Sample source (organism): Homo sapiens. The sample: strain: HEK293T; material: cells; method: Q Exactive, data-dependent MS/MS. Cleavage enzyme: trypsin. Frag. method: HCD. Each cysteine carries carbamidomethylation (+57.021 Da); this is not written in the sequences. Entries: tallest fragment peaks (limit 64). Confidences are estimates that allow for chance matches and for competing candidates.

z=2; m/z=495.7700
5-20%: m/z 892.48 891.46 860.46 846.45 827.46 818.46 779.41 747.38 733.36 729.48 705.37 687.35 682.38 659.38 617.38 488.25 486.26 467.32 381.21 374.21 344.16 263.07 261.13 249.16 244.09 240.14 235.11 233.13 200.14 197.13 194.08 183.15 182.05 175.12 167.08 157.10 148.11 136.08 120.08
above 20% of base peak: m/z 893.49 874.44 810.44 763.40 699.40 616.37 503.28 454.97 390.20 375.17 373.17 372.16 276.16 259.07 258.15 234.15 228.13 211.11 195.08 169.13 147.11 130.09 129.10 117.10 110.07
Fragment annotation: {"129.10": "y_1-H2O", "130.09": "y_1-NH3", "147.11": "y_1", "200.14": "a_2", "211.11": "b_2-NH3", "228.13": "b_2", "233.13": "M(ox)L-CO internal", "244.09": "NE internal", "258.15": "y_2-H2O", "261.13": "M(ox)L internal", "276.16": "y_2", "373.17": "y_3-NH3", "374.21": "M(ox)LL internal", "375.17": "b_3", "390.20": "y_3", "486.26": "y_4-NH3", "488.25": "b_4", "503.28": "y_4", "616.37": "y_5", "699.40": "y_6-CH4SO", "763.40": "y_6", "827.46": "y_7-CH4SO", "874.44": "y_7-NH3", "891.46": "y_7"}
Match: VQM(ox)LLNEK
Certainty: very high, 99%
Not ruled out: none found
Modifications: oxidation on M3; Chemical formula: C42H75N11O14S; Protein's organism: Homo sapiens; Observed mass: 989.525 Da; Order taken from the database: none